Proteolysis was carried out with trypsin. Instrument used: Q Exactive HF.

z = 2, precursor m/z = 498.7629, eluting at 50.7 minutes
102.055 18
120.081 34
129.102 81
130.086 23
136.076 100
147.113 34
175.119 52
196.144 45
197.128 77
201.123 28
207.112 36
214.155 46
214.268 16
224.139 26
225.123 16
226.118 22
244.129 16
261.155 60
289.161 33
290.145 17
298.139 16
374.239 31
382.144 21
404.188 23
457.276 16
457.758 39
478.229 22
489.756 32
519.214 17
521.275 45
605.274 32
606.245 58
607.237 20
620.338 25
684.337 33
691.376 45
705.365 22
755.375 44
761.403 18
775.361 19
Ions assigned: 147.11 (y1+) | 261.16 (y2+) | 374.24 (y3+) | 521.28 (y4+) | 684.34 (y5+) | 755.38 (y6+) | 129.10 (y1-H2O+) | 130.09 (y1-NH3+) | 244.13 (y2-NH3+) | 457.28 (y4-CH4SO+) | 620.34 (y5-CH4SO+) | 691.38 (y6-CH4SO+) | 224.14 (b2-H2O+) | 225.12 (b2-NH3+) | 605.27 (b5-H2O+) | 214.16 (a2+) | 489.76 (p-H2O++) | 382.14 (int AYM[Oxidation]) | 136.08 (imm(Y))
Possible identities:
#1 QLAYM[Oxidation]INK | 99%
Chemical formula: C44H73N11O13S; Calculated mass: 995.5110 Da; Matched intensity: 53%; Backbone bonds with an ion: 6 of 7; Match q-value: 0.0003